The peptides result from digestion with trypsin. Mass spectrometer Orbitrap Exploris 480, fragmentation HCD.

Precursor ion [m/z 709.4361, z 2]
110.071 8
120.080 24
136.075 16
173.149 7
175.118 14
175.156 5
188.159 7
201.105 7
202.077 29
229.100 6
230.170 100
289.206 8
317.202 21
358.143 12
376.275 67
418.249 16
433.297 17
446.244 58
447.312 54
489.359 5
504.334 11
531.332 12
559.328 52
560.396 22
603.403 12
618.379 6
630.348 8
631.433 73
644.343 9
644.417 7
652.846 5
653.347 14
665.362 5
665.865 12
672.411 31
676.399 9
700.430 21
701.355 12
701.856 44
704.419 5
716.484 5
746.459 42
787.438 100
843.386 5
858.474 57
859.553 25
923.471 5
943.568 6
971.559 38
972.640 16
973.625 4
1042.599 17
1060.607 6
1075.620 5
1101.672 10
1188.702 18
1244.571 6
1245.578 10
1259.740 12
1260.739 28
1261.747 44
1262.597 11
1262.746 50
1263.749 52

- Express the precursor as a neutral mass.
  M = (m/z − 1.00728) × 2 = 1416.858 Da.

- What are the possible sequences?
  (tmt)-SELIDAIAK(tmt)
Assignment confidence: firm

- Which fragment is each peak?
  230.170 cleaved tag, 289.206 a(1), 317.202 b(1), 376.275 y(1), 418.249 a(2), 446.244 b(2), 447.312 y(2), 531.332 a(3), 559.328 b(3), 560.396 y(3), 631.433 y(4), 644.417 a(4), 672.411 b(4), 700.430 parent-18^2, 746.459 y(5), 787.438 b(5), 858.474 b(6), 943.568 a(7), 971.559 b(7), 1042.599 b(8), 1101.672 y(8)